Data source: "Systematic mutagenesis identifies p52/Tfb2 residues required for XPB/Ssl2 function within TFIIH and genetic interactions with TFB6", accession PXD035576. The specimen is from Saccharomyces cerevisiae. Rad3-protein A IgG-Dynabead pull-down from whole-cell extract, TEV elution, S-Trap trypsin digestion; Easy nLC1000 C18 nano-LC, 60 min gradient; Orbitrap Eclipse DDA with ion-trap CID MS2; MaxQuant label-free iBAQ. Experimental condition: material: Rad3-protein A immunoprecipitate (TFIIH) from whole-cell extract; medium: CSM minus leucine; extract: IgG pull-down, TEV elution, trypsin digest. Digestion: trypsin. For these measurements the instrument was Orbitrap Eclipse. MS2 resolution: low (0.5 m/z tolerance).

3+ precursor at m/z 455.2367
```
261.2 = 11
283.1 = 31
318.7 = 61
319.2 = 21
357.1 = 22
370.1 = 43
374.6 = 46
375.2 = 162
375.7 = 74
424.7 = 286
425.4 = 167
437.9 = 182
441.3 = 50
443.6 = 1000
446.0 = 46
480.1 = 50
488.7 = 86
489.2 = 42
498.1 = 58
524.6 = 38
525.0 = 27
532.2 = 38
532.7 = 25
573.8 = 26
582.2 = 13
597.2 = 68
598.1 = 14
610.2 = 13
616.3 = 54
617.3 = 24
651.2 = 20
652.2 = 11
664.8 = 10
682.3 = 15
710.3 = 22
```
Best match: EGNSQVLDFAKR
Estimated probability: 99%
PTMs: none; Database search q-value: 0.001; Source protein: General transcription and DNA repair factor IIH subunit TFB2 (TFB2, Q02939); Protein's organism: Saccharomyces cerevisiae
Peaks accounted for: b3-H2O 283.1, b4-H2O 370.1, y6++ 375.2, y7++ 424.7, y8++ 488.7